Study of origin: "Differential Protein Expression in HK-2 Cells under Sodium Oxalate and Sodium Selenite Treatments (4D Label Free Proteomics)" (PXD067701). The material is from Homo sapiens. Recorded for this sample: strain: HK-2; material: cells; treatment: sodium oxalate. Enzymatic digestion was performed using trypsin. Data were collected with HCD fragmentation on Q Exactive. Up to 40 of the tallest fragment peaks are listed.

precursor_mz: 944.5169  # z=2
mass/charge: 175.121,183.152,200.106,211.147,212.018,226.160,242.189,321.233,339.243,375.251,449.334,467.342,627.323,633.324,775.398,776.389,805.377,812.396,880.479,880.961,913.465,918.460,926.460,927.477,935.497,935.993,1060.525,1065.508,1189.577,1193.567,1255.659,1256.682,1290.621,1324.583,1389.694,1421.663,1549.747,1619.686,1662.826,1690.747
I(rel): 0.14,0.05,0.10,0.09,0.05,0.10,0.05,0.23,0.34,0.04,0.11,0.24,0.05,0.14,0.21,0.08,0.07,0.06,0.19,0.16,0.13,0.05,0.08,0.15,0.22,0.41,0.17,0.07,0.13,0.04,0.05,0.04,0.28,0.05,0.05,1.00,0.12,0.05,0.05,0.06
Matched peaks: y1 175.121 | internal PI-CO 183.152 | internal PI 211.147 | b2 226.160 | internal IK 242.189 | b3-H2O 321.233 | b3 339.243 | b4-H2O 449.334 | b4 467.342 | y5 633.324 | y13^2 775.398 | y7 805.377 | y15^2 880.479 | y8 918.460 | precursor-H2O^2 935.497 | precursor-NH3^2 935.993 | y9 1065.508 | y10 1193.567 | y12 1421.663 | y13 1549.747 | y14 1662.826
Peptide call: KPIKPMQFLGDEETVR, 98%
Error: +14.2 ppm | Explained intensity: 69% | Backbone bonds with an ion: 10 of 15 | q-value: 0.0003 | Protein's organism: Homo sapiens | Observed mass: 1887.019 Da | Termini: one end was not made by the enzyme | Residues whose order the peaks leave open: P5-M6, G10-D11, E12-V15